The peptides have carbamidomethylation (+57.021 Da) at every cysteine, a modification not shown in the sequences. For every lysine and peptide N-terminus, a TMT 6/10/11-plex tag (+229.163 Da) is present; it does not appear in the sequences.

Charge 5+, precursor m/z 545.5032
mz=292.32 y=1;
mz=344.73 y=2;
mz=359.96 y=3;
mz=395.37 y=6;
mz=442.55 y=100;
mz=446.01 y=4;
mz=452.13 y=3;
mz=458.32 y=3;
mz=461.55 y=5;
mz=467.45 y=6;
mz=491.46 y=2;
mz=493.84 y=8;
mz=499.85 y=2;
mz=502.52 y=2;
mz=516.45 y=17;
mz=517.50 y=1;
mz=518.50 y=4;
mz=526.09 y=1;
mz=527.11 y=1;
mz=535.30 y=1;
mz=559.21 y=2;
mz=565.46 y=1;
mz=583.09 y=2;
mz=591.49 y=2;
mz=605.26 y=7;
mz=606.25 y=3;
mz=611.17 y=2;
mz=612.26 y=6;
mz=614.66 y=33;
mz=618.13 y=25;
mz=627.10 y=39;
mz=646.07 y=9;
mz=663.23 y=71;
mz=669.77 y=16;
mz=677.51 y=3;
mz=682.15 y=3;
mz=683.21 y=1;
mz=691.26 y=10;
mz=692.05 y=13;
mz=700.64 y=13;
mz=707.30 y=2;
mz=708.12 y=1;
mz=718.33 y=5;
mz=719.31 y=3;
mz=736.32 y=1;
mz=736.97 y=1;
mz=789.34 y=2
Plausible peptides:
  DLFIATYQAFPPVPNPPRPPTR, 0.99
Mods: only the fixed ones
Molecular formula: C126[13C]4H196N31[15N]O32
Monoisotopic mass: 2722.4798 Da
Error: -0.1 ppm
Matched intensity: 60%
Bond coverage: 7 of 21
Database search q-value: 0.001
Protein: Beta-arrestin-2 (ARRB2, P32121)
Position in protein: 79-100
Protein's organism: Homo sapiens
Observed mass: 2722.480 Da
Marked peaks: 442.55 is y12^3, 452.13 is y4-18, 458.32 is b2, 516.45 is y9^2, 605.26 is b3, 606.25 is b3 M+1, 614.66 is y11^2, 646.07 is y17^3, 663.23 is y12^2, 669.77 is y18^3, 718.33 is b4, 719.31 is b4 M+1

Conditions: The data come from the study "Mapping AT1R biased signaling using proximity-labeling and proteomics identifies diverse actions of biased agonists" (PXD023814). Taxonomy: Homo sapiens. Sample conditions: material: cells (streptavidin-enriched proximity-labeled proteins); genotype: doxycycline-inducible AT1R-APEX overexpression; extract: biotin-streptavidin enrichment; method: TMT multiplexed labeling, Orbitrap. The protein sample was treated with trypsin for digestion. Fragmented by CID. Low-resolution MS/MS; allow 0.5 m/z on fragment masses.